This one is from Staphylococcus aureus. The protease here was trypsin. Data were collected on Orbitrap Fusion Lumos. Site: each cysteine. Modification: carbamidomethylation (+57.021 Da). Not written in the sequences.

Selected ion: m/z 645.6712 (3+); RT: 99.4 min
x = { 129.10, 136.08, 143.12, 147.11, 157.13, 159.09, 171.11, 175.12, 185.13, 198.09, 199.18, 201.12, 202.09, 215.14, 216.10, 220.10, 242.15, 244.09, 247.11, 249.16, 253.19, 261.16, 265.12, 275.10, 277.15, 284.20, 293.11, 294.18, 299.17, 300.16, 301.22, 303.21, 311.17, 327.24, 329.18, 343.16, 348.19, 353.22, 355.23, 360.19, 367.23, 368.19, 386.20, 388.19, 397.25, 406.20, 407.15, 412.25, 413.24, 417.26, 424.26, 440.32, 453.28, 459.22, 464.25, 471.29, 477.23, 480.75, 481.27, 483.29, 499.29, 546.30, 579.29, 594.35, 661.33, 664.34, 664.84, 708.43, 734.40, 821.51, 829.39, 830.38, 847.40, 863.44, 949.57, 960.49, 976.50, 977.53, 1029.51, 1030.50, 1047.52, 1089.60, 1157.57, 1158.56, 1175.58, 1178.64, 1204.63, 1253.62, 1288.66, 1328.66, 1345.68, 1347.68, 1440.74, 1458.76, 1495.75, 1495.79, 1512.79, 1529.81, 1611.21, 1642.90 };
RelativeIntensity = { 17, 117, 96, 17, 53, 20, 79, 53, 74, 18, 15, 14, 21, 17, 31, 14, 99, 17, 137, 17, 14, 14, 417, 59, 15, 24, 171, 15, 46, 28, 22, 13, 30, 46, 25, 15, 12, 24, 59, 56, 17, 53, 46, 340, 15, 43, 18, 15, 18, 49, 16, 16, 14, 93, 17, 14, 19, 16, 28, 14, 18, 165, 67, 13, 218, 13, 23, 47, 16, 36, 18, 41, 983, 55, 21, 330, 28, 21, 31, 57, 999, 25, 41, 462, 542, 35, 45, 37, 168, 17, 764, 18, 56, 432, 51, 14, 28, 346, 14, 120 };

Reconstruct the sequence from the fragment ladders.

Converting the precursor at m/z 645.6712 (3+) to neutral mass gives 1933.992 Da.

y fragments, read from the C-terminus, starting with one water and one proton (19.018):
y1 175.12: +156.10 = R
y2 303.21: +128.09 = K
y3 417.26: +114.05 = N
y4 546.30: +129.04 = E
y5 661.33: +115.03 = D
y6 847.40: +186.07 = W
y7 960.49: +113.09 = L/I
y8 1047.52: +87.03 = S
y9 1175.58: +128.06 = Q
y10 1288.66: +113.08 = L/I
y11 1345.68: +57.02 = G
y12 1458.76: +113.08 = L/I
y13 1529.81: +71.05 = A
y14 1642.90: +113.09 = L/I
How far from the last y ion to MH+? 292.10 = a gap (could be E + Y, in either order)

b ladder, starting at 1.007 for a proton, read from the N-terminus:
b2 293.11: +292.10 = a gap (could be E + Y, in either order)
b3 406.20: +113.09 = L/I
b4 477.23: +71.03 = A

Putting the steps together: {292.10}LALGLQSLWDENKR. This is not a full sequence. Any L could be I.

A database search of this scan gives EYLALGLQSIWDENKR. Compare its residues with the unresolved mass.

Gap 292.10 -> EY (292.106)
Calculated mass 1933.990 Da; observed 1933.992 Da.

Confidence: high
Fragment ions: 136.08 (imm. Y), 143.12 (int(LG-CO)), 157.13 (int(LA-CO)), 159.09 (imm. W), 171.11 (int(LG)), 175.12 (y1), 185.13 (int(LA)), 198.09 (int(QS-H2O)), 201.12 (int(SI)), 216.10 (int(QS)), 242.15 (int(LQ)), 244.09 (int(EN)), 249.16 (int(YL-CO)), 265.12 (a2), 275.10 (b2-H2O), 277.15 (int(YL)), 284.20 (int(LGL)), 293.11 (b2), 299.17 (int(GLQ)), 303.21 (y2), 311.17 (int(LQS-H2O)), 329.18 (int(LQS)), 348.19 (int(YLA)), 355.23 (int(LALG)), 386.20 (int(GLQS)), 388.19 (b3-H2O), 406.20 (b3), 412.25 (int(LGLQ)), 417.26 (y3), 459.22 (b4-H2O), 477.23 (b4), 480.75 (y7^2), 546.30 (y4), 579.29 (y9-H2O^2), 661.33 (y5), 664.34 (y11-H2O^2), 664.84 (y11-NH3^2), 829.39 (y6-H2O), 830.38 (y6-NH3), 847.40 (y6), 960.49 (y7), 1029.51 (y8-H2O), 1030.50 (y8-NH3), 1047.52 (y8), 1157.57 (y9-H2O), 1158.56 (y9-NH3), 1175.58 (y9), 1288.66 (y10), 1328.66 (y11-NH3), 1345.68 (y11), 1458.76 (y12), 1512.79 (y13-NH3), 1529.81 (y13), 1642.90 (y14)